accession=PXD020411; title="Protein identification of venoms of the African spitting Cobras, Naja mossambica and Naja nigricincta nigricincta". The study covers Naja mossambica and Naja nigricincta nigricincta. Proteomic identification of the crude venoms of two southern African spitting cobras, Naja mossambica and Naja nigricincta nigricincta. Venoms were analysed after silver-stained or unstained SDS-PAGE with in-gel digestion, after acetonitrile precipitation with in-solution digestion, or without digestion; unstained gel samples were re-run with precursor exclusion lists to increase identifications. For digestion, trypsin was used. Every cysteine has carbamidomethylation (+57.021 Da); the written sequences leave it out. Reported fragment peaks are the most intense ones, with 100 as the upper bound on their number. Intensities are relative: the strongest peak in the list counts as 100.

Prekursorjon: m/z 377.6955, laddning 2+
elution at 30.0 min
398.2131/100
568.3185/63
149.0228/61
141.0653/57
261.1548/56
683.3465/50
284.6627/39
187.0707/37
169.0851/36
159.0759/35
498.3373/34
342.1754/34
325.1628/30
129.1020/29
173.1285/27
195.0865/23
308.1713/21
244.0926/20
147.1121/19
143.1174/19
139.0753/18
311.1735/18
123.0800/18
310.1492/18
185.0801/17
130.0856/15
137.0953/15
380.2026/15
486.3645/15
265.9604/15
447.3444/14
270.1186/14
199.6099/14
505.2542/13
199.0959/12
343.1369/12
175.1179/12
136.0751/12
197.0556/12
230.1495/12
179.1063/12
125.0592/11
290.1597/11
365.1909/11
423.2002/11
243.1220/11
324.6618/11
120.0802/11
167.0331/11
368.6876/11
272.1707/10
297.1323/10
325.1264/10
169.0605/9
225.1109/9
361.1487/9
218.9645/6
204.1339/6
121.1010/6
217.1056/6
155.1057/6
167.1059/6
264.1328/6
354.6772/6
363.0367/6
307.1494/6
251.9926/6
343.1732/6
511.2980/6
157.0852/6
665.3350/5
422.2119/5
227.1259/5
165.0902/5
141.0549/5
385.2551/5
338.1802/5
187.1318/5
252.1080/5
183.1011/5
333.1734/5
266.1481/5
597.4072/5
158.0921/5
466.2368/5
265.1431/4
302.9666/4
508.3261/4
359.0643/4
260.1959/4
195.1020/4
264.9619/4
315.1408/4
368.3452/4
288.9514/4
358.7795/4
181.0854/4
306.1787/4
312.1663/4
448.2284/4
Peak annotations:
147.1121  y1 +K
204.1339  y2 +G
261.1548  y3 +G
398.2131  y4 +H
199.6099  y4^2
511.2980  y5 +I
568.3185  y6 +G
284.6627  y6^2
683.3465  y7 +D
342.1754  y7^2
187.0707  b2 +AD
244.0926  b3 +G
129.1020  y1-18
130.0856  y1-17
380.2026  y4-18
665.3350  y7-18
333.1734  y7-18^2
169.0605  b2-18
159.0759  a2
368.6876  precursor-18^2
252.1080  internal HGG
308.1713  internal GIH
365.1909  internal GIHG
423.2002  internal DGIH
Candidate sequences:
1. ADGIHGGK | 99%
Modified residues: none | Theoretical neutral mass: 753.3770 Da | Mass error: -0.7 ppm | Explained intensity: 42% | Bonds covered: 7 of 7 | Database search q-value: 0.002 | Termini: one end was not made by the enzyme